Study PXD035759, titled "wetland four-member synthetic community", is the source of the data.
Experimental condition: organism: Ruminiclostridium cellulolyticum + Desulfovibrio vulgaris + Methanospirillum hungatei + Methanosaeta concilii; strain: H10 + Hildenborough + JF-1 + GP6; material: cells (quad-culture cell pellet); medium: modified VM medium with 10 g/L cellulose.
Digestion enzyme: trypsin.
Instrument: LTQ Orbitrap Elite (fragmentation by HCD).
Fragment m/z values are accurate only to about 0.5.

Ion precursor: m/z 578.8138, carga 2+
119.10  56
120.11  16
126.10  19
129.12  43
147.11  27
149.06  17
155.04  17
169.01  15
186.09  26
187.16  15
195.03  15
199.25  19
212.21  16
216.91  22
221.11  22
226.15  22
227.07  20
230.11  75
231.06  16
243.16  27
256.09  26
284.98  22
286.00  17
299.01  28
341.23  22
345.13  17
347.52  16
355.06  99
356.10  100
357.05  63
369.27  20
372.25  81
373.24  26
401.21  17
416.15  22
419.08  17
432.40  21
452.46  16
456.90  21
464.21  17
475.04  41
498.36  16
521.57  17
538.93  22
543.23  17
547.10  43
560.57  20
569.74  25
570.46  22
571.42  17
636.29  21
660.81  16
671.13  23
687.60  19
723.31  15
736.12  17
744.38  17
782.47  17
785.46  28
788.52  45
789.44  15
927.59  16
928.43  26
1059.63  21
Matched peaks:
y1-H2O	129.12
y1	147.11
b2	155.04
b3	256.09
a4	341.23
b4	369.27
y3	372.25
y3 13C	373.24
precursor-H2O++	569.74
b8	785.46
y7	788.52
y7 13C	789.44
y10	1059.63
What it could be:
1. PGTITSLDPQK - 0.99
Calculated mass: 1155.6136 Da; Mass error: -0.4 ppm; Backbone bonds with an ion: 6 of 10; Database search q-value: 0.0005; From protein: Uncharacterized protein (Ccel_0297, B8I5A4); Position in protein: 114-124; Organism: Ruminiclostridium cellulolyticum